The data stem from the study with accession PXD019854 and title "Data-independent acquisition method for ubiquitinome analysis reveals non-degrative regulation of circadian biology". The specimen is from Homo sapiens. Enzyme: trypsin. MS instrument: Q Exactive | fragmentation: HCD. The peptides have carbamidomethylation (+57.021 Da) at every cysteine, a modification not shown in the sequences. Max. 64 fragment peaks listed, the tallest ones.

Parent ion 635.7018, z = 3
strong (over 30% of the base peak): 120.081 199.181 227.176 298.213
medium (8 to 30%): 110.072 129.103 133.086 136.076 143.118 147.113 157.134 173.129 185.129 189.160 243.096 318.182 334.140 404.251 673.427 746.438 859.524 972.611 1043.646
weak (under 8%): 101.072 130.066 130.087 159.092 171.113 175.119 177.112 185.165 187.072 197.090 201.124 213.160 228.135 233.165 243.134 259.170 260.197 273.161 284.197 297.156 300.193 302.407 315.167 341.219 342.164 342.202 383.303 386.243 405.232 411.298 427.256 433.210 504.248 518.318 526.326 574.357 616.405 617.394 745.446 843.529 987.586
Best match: IGFLGLGLM[+15.9949]GSGIVSNLLK - 0.90
Modifications: oxidation on M9
Molecular formula: C87H149N21O24S
Mass error: +1.6 ppm
Matched intensity: 19%
Backbone bonds with an ion: 8 of 18
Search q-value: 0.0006
Protein match: Cytokine-like nuclear factor N-PAC (GLYR1, Q49A26)
Location: 270-288
Species: Homo sapiens
Neutral mass: 1904.084 Da
Order not fixed by the main ion series: I1-G2, L4-M9, G10-S11, G12-I13, S15-L17
Peak identities:
m/z 120.081: F immonium
m/z 129.103: y1-H2O
m/z 130.087: y1-NH3
m/z 143.118: a2
m/z 147.113: y1
m/z 171.113: b2
m/z 260.197: y2
m/z 318.182: b3
m/z 574.357: y5
m/z 673.427: y6
m/z 843.529: y8
m/z 987.586: y10